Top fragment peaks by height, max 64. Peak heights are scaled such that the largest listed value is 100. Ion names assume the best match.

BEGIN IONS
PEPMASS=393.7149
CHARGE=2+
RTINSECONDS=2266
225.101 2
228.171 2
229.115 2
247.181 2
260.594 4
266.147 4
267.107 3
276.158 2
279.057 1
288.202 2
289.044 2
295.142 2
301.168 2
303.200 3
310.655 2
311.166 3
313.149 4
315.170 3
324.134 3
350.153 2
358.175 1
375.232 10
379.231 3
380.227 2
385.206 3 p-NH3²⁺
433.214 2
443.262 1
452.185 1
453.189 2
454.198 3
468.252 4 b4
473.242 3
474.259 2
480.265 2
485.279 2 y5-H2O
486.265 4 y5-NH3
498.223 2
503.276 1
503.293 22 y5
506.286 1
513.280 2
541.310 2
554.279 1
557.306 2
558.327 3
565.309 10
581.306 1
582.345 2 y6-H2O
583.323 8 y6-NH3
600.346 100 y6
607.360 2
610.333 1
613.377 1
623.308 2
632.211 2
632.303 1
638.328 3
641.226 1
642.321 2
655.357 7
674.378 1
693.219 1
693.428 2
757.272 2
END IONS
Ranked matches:
* WPALGSR (confidence 0.80)
Neutral mass: 785.415 Da

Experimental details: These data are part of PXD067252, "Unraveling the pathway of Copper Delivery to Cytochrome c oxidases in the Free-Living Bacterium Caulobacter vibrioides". The biological material was derived from Caulobacter vibrioides NA1000. Conditions of this sample: strain: NA1000; material: whole cells. Digestion protease: trypsin. Measured on timsTOF Pro.